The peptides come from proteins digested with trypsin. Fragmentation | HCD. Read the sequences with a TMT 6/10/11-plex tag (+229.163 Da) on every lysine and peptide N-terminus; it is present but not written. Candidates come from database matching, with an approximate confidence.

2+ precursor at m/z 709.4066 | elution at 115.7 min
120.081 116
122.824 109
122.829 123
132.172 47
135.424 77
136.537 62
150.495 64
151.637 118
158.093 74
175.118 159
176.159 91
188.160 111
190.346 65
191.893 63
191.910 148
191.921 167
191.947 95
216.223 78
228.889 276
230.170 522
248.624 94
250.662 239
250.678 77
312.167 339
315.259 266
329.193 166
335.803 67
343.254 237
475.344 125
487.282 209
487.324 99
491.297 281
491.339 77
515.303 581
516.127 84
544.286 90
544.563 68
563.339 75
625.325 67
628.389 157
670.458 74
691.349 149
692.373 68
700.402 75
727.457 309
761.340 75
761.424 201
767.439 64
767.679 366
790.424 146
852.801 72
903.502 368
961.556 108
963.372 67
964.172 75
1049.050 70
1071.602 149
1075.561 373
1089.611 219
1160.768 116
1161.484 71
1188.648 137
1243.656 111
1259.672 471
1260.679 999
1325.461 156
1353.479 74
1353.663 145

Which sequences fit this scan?
1) LGDIVFSQPGR - confident

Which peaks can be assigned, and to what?
120.081  immonium F
158.093  y1-17
175.118  y1
230.170  whole tag
312.167  y3-17
315.259  a1
329.193  y3
343.254  b1
515.303  b3
544.286  y5
628.389  b4
691.349  y6
700.402  precursor-18^2+
727.457  b5
790.424  y7
903.502  y8
961.556  b7
1071.602  b8-18
1075.561  y10
1089.611  b8

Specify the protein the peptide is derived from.
Dephospho-CoA kinase (coaE, A0AAC9Q2G8), residues 70 to 80.

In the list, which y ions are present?
y1, y3, y5, y6, y7, y8 and y10.

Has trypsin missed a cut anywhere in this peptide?
Count: 0.

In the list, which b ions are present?
b1, b3, b4, b5, b7 and b8.